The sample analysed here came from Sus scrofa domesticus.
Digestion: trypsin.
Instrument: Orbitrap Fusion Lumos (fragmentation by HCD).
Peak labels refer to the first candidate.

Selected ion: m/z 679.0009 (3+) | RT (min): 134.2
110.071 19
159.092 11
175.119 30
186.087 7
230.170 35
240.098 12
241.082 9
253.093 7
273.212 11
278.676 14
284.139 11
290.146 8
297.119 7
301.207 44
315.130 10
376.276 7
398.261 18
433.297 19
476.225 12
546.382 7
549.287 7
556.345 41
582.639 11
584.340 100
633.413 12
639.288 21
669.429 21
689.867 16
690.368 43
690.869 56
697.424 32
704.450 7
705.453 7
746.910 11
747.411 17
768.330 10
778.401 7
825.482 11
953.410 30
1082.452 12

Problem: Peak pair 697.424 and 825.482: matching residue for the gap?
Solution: With a residue mass of 128.059, glutamine (Q) matches the gap of 128.058.

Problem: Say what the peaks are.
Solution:
y1 +R: 175.12
y2 +D: 290.15
y3 +W: 476.23
y4 +Y: 639.29
y5 +E: 768.33
y7 +GQ: 953.41
y8 +E: 1082.45
b1 +[TMT6plex]-A: 301.21
b2 +P: 398.26
b3 +W: 584.34
b4 +I: 697.42
b5 +Q: 825.48
a1: 273.21
a3: 556.35
a4: 669.43
int(GQ): 186.09
int(PW): 284.14
int(QEG-H2O): 297.12
int(QEG): 315.13
imm. W: 159.09
whole tag: 230.17

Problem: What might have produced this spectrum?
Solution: [TMT6plex]-APWIQQEGQEYWDR (prob. 0.99)

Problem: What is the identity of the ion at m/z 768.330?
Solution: The ion y5 gives the peak at m/z 768.330; it corresponds to the last 5 residues (EYWDR), charge 1+.

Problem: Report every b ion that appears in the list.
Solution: b1, b2, b3, b4 and b5.